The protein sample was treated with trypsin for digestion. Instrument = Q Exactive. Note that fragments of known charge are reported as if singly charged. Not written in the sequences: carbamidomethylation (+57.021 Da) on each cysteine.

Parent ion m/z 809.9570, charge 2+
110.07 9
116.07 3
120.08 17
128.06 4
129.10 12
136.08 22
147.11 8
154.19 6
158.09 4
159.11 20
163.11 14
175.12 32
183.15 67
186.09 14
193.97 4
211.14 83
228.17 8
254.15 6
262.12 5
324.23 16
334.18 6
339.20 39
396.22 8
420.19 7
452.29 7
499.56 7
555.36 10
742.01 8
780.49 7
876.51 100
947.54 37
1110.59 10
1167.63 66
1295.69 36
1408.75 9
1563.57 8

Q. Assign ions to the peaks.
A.
175.12  y1
555.36  y5
876.51  y8
947.54  y9
1110.59  y10
1167.63  y11
1295.69  y12
1408.75  y13
211.14  b2
324.23  b3
452.29  b4
158.09  y1-NH3
183.15  a2
186.09  int(QG)
339.20  int(PIQ)
396.22  int(PIQG)
420.19  int(QGYA)
110.07  H immonium
136.08  Y immonium

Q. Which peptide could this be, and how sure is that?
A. LPIQGYAPSHGPLIR
ID confidence: 0.99
Alternatives: none close

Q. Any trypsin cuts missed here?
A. Count: 0.

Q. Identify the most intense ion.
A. You are looking at y8 at m/z 876.51, which corresponds to the last 8 residues (PSHGPLIR), charge 1+.